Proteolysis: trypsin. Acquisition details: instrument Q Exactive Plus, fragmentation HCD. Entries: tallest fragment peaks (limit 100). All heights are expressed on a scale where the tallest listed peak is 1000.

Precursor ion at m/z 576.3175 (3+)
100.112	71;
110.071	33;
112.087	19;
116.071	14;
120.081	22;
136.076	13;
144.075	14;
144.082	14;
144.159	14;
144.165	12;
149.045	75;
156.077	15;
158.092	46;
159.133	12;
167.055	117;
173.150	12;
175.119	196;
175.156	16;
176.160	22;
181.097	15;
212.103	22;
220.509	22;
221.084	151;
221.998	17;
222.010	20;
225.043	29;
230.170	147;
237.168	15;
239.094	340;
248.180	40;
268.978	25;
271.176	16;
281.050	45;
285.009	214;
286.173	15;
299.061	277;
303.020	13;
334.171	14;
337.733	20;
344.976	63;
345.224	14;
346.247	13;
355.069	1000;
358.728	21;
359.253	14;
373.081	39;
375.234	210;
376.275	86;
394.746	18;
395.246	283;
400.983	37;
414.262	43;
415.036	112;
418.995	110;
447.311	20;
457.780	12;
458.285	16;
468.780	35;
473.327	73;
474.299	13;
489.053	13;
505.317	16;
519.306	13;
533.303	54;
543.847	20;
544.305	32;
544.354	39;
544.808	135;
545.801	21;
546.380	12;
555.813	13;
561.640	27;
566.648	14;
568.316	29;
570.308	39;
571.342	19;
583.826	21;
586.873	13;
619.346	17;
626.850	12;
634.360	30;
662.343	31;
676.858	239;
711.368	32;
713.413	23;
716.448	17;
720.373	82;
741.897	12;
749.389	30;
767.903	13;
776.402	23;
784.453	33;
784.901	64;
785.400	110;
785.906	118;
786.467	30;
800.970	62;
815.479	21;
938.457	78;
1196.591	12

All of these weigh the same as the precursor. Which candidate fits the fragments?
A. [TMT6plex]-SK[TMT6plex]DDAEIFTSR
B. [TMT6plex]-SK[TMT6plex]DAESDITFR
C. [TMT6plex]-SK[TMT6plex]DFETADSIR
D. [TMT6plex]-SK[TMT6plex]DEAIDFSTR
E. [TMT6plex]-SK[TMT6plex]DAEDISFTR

C: [TMT6plex]-SK[TMT6plex]DFETADSIR.

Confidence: 99%
Peak identities: [(175.12, "y1"), (375.23, "y3"), (662.34, "y6"), (938.46, "y8"), (337.73, "b2(2+)"), (395.25, "b3(2+)"), (468.78, "b4(2+)"), (533.30, "b5(2+)"), (583.83, "b6(2+)"), (619.35, "b7(2+)"), (676.86, "b8(2+)"), (720.37, "b9(2+)"), (158.09, "y1-17"), (271.18, "y2-17"), (711.37, "b9-18(2+)"), (767.90, "b10-18(2+)"), (570.31, "precursor-18(3+)"), (112.09, "immonium R-17"), (120.08, "immonium F"), (230.17, "tag ion")]